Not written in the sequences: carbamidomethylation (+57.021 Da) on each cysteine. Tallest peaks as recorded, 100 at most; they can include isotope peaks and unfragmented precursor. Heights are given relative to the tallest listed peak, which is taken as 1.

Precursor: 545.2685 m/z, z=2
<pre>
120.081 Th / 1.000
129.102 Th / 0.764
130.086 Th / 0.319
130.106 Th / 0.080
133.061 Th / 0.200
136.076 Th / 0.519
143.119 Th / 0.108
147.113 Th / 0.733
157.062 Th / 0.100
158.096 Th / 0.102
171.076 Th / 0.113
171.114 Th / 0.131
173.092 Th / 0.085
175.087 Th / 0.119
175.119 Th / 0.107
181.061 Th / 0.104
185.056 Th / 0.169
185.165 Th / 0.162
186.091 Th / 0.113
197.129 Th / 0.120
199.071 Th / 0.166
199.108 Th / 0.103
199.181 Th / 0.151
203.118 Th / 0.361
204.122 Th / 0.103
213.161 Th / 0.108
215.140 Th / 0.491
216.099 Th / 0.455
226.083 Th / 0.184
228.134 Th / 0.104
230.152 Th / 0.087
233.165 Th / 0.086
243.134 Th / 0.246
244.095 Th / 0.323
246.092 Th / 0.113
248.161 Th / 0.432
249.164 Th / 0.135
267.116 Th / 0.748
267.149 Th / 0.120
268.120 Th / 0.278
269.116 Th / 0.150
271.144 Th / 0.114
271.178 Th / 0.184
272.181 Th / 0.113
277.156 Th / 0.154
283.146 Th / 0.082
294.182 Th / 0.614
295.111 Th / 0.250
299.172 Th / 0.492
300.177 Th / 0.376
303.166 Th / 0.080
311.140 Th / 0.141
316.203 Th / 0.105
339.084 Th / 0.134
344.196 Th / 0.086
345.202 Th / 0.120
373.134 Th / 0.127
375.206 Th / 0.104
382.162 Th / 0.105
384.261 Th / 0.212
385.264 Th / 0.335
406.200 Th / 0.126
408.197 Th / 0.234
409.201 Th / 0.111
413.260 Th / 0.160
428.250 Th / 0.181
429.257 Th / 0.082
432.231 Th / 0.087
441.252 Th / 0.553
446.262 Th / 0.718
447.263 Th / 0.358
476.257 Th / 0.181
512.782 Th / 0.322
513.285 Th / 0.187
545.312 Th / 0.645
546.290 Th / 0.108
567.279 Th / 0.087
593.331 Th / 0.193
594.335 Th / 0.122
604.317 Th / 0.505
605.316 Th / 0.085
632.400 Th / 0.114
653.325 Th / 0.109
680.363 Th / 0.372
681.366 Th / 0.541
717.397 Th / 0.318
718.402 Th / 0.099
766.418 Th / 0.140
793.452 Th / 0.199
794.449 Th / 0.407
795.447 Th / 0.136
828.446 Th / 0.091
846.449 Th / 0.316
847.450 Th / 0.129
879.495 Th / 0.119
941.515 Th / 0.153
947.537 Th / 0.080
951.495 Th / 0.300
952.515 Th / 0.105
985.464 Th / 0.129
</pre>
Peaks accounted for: y1 at 147.113, y2 at 294.182, y3 at 441.252, y4 at 604.317, y5 at 717.397, y6 at 846.449, b2 at 244.095, b3 at 373.134, y1-H2O at 129.102, y1-NH3 at 130.086, y2-NH3 at 277.156, y6-H2O at 828.446, b2-H2O at 226.083, a2 at 216.099, internal-ELY at 406.200, imm. F at 120.081, imm. Y at 136.076, y1-H2O isotope at 130.106, y4 isotope at 605.316, y5 isotope at 718.402, y6 isotope at 847.450
Best match: NEELYFFK
Confidence: firm
Also possible: nothing close
Modifications: none | Share of listed intensity explained: 33% | Backbone bonds with an ion: 6 of 7 | Stretches of unproven order: N1-E2
Further peaks fit a co-eluting peptide: M[Oxidation]FLSFPTTK [z=2] - y2 at 248.161, b2 at 295.111, b3 at 408.197, y4 at 446.262, y5 at 593.331, y6 at 680.363, y7 at 793.452

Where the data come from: Experimental condition: organism: Plasmodium falciparum; strain: NF54; extract: streptavidin pull-down of biotinylated proteins; method: nanoLC-MS/MS Orbitrap Exploris 480 DDA positive mode. Cleaved with trypsin. Fragmentation was done with HCD.